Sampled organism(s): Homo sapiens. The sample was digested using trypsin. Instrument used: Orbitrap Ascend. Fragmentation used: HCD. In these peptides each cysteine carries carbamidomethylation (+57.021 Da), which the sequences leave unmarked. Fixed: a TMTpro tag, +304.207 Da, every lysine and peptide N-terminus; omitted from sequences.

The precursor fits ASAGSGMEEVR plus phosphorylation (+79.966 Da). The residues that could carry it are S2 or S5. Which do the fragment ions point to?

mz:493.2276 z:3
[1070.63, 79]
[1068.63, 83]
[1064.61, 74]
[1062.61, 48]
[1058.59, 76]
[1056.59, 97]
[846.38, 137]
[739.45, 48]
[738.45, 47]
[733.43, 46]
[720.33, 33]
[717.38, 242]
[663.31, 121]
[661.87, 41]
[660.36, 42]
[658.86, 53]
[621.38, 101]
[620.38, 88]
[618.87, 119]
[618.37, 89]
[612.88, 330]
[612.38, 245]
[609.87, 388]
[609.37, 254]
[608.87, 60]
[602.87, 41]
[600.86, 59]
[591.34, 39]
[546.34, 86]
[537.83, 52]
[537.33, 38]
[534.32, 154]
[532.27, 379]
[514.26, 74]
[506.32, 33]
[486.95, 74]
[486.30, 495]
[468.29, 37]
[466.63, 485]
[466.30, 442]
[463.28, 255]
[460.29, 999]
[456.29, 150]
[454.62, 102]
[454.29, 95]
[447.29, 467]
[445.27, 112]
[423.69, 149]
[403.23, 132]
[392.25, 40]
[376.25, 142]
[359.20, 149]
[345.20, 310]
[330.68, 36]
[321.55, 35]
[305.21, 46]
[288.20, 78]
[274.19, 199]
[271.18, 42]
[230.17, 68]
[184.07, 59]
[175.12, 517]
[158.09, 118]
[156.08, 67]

The modification is assigned to S5: ASAGS(+79.97)GMEEVR. The modification must be on S5, not on S2, to fit b2 at 463.28, b3 at 534.32 and b4 at 591.34.

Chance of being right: 0.99
Fragment matches: 158.09 [y1-NH3] | 175.12 [y1] | 274.19 [y2] | 305.21 [intact tag] | 376.25 [b1] | 403.23 [y3] | 423.69 [y8-H3PO4++] | 445.27 [b2-H2O] | 463.28 [b2] | 506.32 [a3] | 514.26 [y4-H2O] | 532.27 [y4] | 534.32 [b3] | 591.34 [b4] | 660.36 [b5-H3PO4] | 663.31 [y5] | 717.38 [b6-H3PO4] | 720.33 [y6] | 846.38 [y8-H3PO4]